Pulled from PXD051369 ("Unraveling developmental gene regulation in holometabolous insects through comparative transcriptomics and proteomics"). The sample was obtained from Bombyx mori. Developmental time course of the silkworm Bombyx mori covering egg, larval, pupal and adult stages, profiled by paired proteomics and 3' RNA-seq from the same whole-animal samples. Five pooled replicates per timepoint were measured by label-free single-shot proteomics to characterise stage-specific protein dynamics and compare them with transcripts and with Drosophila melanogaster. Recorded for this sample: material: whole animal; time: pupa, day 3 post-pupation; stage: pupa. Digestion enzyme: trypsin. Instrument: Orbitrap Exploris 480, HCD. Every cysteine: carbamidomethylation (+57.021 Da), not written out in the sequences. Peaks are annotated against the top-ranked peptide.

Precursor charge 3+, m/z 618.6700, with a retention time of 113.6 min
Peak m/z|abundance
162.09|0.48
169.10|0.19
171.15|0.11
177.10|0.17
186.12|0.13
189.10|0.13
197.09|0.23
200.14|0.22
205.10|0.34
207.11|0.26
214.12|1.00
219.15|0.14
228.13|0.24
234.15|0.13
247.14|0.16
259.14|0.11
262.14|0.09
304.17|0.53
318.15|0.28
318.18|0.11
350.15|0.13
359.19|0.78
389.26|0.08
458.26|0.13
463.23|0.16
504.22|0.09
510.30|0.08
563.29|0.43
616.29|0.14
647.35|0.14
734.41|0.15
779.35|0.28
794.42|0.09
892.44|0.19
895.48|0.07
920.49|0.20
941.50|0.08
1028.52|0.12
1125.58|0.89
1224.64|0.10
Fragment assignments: 186.12 -> a2, 197.09 -> b2-17, 214.12 -> b2, 234.15 -> y2, 304.17 -> int(GFV), 318.18 -> int(IGF), 510.30 -> y4, 563.29 -> y9^2+, 616.29 -> int(PSFFH), 647.35 -> y5, 779.35 -> int(PSFFHY), 794.42 -> y6, 941.50 -> y7, 1028.52 -> y8, 1125.58 -> y9, 1224.64 -> y10
Leading candidate: VNIGFVVPSFFHYISK
Probability correct: 0.99
PTMs: none
Chemical formula: C92H132N20O21
Theoretical neutral mass: 1852.9876 Da
Error: +0.3 ppm
Explained intensity: 48%
From protein: Luciferin 4-monooxygenase (A0A8R2ARZ8)
Residues the ladder does not order: V1-N2, I3-V6, Y13-I14, S15-K16